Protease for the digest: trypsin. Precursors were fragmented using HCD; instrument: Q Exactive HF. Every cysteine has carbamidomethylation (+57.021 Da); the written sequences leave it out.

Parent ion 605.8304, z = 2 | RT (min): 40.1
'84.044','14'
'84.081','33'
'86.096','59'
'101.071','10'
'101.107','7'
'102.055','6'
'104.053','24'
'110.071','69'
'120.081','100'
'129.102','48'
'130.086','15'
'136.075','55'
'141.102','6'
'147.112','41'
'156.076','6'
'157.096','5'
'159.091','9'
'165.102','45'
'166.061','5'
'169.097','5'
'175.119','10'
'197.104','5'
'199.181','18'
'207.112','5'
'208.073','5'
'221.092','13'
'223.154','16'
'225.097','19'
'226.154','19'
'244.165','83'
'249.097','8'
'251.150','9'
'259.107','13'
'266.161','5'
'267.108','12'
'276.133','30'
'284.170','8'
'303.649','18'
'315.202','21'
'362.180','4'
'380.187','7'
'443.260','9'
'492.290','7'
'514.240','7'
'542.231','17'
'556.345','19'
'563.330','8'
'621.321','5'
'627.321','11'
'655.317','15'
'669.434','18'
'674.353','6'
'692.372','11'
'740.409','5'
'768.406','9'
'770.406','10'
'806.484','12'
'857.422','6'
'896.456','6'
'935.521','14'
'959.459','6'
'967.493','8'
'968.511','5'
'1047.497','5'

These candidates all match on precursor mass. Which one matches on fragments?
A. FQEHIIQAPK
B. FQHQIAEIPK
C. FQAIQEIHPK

A, namely FQEHIIQAPK. Number of matched b and y ions: 14 for A, 5 for B and 5 for C.

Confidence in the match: 0.99
Identified fragments: 120.081 = Imm-F, 244.165 = y2, 110.071 = Imm-H, 86.096 = Imm-L/I, 129.102 = y1-H2O, 147.112 = y1, 84.081 = Imm-K-NH3, 276.133 = b2, 315.202 = y3, 226.154 = y2-H2O, 556.345 = y5, 669.434 = y6, 542.231 = b4, 223.154 = internal-HI-CO, 130.086 = y1-NH3, 655.317 = b5, 935.521 = y8, 84.044 = Imm-E-H2O, 259.107 = b2-NH3, 806.484 = y7, 267.108 = internal-EH, 627.321 = a5, 101.071 = Imm-Q, 768.406 = b6, 443.260 = y4, 251.150 = internal-HI, 249.097 = internal-EH-H2O, 967.493 = b8, 101.107 = Imm-K, 492.290 = internal-HIIQ, 514.240 = a4, 141.102 = internal-AP-CO, 102.055 = Imm-E, 896.456 = b7, 169.097 = internal-AP, 740.409 = a6